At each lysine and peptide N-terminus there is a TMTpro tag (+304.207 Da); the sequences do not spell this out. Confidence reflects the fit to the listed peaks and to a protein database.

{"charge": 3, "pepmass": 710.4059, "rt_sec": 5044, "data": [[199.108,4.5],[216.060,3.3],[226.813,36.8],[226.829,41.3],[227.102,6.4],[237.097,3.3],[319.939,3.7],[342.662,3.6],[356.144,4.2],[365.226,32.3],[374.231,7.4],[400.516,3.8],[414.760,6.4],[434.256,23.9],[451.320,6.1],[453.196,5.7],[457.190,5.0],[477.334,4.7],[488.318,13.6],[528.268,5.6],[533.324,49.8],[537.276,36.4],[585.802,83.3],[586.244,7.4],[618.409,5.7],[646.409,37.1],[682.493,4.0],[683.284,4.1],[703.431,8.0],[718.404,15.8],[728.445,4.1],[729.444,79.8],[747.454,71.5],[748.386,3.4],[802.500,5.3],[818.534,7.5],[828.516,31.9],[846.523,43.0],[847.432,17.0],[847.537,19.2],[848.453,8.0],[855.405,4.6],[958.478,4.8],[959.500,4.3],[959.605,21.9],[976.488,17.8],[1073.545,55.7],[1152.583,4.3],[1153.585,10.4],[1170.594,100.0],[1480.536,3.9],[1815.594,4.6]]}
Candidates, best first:
1. EVLTVLPPEETESLIR	99%
Modifications: only the fixed ones
Formula: C89[13C]7H162N20[15N]2O31
Theoretical neutral mass: 2128.1952 Da
Precursor error: +0.3 ppm
Intensity explained: 74%
Bonds covered: 10 of 15
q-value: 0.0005
From protein: Methyltransferase domain-containing protein (Bd2815, Q6MJG2)
Organism: Bdellovibrio bacteriovorus
Stretches of unproven order: T11-E12, S13-R16
Ion assignments:
199.11	internal-PE-CO
227.10	internal-PE
356.14	internal-PEE
434.26	b1
453.20	internal-PPEE
457.19	internal-PEET
488.32	y4
528.27	y9-H2O^2
533.32	b2
537.28	y9^2
585.80	y10^2
618.41	a3
646.41	b3
683.28	internal-PPEETE
718.40	y6
729.44	b4-H2O
747.45	b4
818.53	a5
828.52	b5-H2O
846.52	b5
958.48	y8-H2O
959.61	b6
976.49	y8
1073.55	y9
1152.58	y10-H2O
1170.59	y10

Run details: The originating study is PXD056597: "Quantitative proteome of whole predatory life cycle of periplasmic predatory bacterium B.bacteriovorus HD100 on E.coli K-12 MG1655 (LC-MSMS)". Species: Bdellovibrio bacteriovorus HD100. Protease used: trypsin. Mass spectrometer used: Orbitrap Fusion Lumos.